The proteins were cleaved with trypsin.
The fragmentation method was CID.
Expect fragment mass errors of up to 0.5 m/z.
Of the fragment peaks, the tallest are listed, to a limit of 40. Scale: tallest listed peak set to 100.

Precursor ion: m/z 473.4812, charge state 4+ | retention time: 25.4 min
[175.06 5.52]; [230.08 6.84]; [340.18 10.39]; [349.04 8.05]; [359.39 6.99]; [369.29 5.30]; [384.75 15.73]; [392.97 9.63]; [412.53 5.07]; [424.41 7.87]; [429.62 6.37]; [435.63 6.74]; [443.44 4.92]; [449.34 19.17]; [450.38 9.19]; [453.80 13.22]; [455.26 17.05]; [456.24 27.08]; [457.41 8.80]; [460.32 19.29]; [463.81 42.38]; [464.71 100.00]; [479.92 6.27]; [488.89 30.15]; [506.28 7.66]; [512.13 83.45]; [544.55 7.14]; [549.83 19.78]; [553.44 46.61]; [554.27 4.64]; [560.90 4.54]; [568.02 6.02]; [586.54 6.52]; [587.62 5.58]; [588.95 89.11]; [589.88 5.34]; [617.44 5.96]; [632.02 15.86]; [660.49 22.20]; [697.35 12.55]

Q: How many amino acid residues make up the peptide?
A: 16 amino acid residues.

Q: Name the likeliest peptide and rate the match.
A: EDLKTQAEEENKETAR
Certainty: 99%

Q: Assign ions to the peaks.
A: 175.06 -> y1, 340.18 -> b3-H2O, 392.97 -> y10+++, 424.41 -> y7++, 449.34 -> b8-H2O++, 488.89 -> y8++, 512.13 -> y13+++, 549.83 -> y14+++, 553.44 -> y9++, 588.95 -> y10++, 697.35 -> b6-H2O